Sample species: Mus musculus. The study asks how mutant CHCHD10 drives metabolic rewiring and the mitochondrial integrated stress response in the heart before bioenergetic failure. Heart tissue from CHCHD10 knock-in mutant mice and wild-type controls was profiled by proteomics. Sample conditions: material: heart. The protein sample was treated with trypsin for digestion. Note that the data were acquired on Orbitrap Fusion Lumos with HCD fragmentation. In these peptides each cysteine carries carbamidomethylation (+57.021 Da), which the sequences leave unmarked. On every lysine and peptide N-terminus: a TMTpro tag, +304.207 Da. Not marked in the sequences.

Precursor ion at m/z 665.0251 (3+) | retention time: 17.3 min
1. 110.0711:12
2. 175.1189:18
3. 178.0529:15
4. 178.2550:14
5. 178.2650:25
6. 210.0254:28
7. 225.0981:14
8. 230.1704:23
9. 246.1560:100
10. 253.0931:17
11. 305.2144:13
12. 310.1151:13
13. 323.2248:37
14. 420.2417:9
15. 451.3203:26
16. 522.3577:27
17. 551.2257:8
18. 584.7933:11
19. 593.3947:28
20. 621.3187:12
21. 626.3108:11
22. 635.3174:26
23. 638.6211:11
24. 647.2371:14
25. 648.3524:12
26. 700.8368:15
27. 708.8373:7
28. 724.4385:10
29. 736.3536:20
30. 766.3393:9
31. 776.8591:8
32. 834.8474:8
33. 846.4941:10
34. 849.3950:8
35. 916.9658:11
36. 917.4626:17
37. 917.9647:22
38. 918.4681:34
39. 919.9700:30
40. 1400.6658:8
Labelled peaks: 451.3203 (y1); 522.3577 (y2); 593.3947 (y3); 724.4385 (y4); 584.7933 (b8++); 635.3174 (b9++); 1400.6658 (b10); 700.8368 (b10++); 736.3536 (b11++); 626.3108 (b9-H2O++); 305.2144 (cleaved tag)
Match: SRSESETSTMAAK
Probability correct: 0.90
Mods: only the fixed ones; Elemental formula: C69[13C]14H143N19[15N]4O30S; Theoretical neutral mass: 1992.0443 Da; Share of listed intensity explained: 27%; Cleavages seen: 5 of 12; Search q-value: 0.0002; Protein: Protein ARK2N (Ark2n, Q8BH50); Residues: 143-155; Residues whose order the peaks leave open: S1-S8